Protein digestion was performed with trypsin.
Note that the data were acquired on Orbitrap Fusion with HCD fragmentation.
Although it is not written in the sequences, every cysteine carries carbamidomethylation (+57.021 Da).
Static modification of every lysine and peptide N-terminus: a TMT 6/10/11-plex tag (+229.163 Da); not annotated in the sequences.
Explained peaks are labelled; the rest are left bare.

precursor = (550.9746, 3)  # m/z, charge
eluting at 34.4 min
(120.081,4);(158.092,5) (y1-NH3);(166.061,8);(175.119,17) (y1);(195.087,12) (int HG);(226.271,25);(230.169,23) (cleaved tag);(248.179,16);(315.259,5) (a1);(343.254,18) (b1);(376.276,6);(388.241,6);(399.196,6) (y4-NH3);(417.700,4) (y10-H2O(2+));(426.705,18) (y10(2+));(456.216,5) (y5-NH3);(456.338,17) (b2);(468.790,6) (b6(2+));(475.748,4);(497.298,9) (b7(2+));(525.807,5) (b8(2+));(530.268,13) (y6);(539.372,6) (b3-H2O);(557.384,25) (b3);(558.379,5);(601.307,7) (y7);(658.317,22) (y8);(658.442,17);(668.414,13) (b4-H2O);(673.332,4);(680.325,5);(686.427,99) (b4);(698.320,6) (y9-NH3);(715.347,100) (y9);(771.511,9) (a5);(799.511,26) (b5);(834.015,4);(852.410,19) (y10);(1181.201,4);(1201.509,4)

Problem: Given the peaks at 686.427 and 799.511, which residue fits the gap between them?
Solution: A difference of 113.084 is observed; it matches leucine or isoleucine (L/I), residue mass 113.084.

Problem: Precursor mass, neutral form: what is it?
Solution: Take the m/z, subtract 1.00728, multiply what remains by 3, and you get 1649.902 Da.

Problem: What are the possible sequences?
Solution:
#1 LLTEIHGGAGGPSGR	99%

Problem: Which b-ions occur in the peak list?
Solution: b1, b2, b3, b4, b5, b6, b7 and b8.

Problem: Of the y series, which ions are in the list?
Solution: y1, y6, y7, y8, y9 and y10.